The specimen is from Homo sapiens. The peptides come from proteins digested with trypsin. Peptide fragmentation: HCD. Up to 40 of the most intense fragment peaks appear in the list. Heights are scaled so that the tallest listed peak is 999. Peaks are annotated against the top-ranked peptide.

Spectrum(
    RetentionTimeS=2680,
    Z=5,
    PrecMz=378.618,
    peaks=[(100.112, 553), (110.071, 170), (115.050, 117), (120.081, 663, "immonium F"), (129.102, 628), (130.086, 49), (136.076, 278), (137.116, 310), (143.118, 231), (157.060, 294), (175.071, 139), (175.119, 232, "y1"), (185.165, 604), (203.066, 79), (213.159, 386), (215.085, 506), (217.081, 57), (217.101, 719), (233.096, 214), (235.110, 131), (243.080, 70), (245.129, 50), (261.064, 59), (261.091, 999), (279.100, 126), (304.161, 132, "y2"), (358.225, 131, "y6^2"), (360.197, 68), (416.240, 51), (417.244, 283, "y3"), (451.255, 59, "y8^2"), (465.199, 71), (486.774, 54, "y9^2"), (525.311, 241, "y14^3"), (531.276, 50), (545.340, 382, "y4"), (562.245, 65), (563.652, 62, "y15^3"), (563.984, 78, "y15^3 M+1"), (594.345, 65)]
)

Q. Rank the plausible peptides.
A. {"LSDGIRKFAADAVKLER": "99%"}

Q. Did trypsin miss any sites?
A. Yes, 3; the enzyme did not cut after R6, K7 and K14.

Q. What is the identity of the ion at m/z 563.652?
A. The annotation at m/z 563.652 is y15^3, which stands for the last 15 residues (DGIRKFAADAVKLER), charge 3+.